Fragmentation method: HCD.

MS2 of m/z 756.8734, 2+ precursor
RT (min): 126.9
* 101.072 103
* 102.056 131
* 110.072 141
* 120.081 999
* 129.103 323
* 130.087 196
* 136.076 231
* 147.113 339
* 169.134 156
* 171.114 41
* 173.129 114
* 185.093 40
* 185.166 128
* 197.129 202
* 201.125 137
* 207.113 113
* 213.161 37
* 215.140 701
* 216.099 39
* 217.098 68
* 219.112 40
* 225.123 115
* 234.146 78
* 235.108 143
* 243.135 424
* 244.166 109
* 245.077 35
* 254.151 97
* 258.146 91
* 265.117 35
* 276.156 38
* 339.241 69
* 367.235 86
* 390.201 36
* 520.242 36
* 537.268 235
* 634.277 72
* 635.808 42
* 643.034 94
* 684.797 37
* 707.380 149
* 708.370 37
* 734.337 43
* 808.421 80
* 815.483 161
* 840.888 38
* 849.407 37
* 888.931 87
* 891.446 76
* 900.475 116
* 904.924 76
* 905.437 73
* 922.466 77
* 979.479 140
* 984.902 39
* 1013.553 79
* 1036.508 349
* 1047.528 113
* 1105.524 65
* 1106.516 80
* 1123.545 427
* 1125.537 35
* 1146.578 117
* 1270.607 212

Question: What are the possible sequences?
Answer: ELFSGGNTGINFEK - very strong, 99%

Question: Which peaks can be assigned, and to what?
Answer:
mz,ion
147.113,y1 +K
276.156,y2 +E
537.268,y4 +NF
707.380,y6 +GI
808.421,y7 +T
922.466,y8 +N
979.479,y9 +G
1036.508,y10 +G
1123.545,y11 +S
1270.607,y12 +F
635.808,y12^2
243.135,b2 +EL
390.201,b3 +F
129.103,y1-H2O
130.087,y1-NH3
258.146,y2-H2O
520.242,y4-NH3
905.437,y8-NH3
1105.524,y11-H2O
1106.516,y11-NH3
225.123,b2-H2O
102.056,a1
215.140,a2
171.114,internal GI
207.113,internal FS-CO
216.099,internal NT
217.098,internal FS-H2O
235.108,internal FS
120.081,immonium F

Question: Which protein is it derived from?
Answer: ATP-dependent RNA helicase DDX3X (DDX3X, O00571), residues 149 to 162 (not unique: other genes encoding it, 1).